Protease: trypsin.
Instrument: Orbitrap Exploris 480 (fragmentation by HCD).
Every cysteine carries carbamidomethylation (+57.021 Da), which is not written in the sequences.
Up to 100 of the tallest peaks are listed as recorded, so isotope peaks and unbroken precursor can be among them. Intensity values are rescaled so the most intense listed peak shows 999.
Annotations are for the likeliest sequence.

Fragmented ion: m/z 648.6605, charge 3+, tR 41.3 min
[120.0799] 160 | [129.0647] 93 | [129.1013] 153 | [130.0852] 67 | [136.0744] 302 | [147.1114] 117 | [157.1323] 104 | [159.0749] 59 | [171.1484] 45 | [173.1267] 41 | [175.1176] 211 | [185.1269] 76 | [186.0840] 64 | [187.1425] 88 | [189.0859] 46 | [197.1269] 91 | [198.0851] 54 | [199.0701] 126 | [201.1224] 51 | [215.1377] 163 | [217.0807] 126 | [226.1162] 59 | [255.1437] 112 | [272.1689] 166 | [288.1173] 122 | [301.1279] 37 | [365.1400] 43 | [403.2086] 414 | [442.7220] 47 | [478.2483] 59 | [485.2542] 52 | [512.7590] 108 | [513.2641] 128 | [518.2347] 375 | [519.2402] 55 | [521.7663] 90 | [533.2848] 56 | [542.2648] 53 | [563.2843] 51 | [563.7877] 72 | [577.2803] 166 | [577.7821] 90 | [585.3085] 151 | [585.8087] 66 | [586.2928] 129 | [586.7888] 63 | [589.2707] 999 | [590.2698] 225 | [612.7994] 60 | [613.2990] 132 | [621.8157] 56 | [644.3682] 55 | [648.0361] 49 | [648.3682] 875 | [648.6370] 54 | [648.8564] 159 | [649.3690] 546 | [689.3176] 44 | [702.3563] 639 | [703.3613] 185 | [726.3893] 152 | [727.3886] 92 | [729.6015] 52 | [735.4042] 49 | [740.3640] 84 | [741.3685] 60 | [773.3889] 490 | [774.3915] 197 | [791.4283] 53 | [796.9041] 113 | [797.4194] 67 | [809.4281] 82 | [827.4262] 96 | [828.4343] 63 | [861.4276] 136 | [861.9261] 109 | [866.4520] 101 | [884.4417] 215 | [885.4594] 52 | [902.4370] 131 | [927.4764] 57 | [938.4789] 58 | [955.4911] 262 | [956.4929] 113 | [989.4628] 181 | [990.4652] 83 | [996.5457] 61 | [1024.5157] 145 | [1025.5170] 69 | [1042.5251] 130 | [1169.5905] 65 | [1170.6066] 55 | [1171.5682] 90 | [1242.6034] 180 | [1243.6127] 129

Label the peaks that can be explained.
129.0647 internal-GA
136.0744 immonium Y
157.1323 internal-AL-CO
159.0749 internal-TG
175.1176 y1
185.1269 internal-AL
187.1425 internal-LT-CO
189.0859 internal-SE-CO
197.1269 internal-LT-H2O
199.0701 internal-SE-H2O
215.1377 internal-LT
217.0807 internal-SE
255.1437 y2-NH3
272.1689 y2
288.1173 internal-ASE
403.2086 y3
442.7220 y8-H2O^2
478.2483 b10^2
485.2542 b4
512.7590 b11-H2O^2
513.2641 b11-H2O^2+i
518.2347 y4
519.2402 y4+i
521.7663 b11^2
542.2648 b5
577.2803 b12-H2O^2
577.7821 b12-H2O^2+i
585.3085 a6
586.2928 b12^2
589.2707 y5
590.2698 y5+i
612.7994 b13-H2O^2
613.2990 b6
702.3563 y6
703.3613 y6+i
726.3893 b7
727.3886 b7+i
773.3889 y7
774.3915 y7+i
809.4281 b8-H2O
827.4262 b8
828.4343 b8+i
866.4520 b9-H2O
884.4417 b9
902.4370 y8
955.4911 b10
956.4929 b10+i
989.4628 y9
990.4652 y9+i
1024.5157 b11-H2O
1025.5170 b11-H2O+i
1042.5251 b11
1171.5682 b12
1242.6034 b13
1243.6127 b13+i

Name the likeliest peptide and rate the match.
1. YALHGALTGASEAIADMPR: 99%

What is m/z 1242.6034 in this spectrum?
m/z 1242.6034, ion b13, the first 13 residues (YALHGALTGASEA), charge 1+.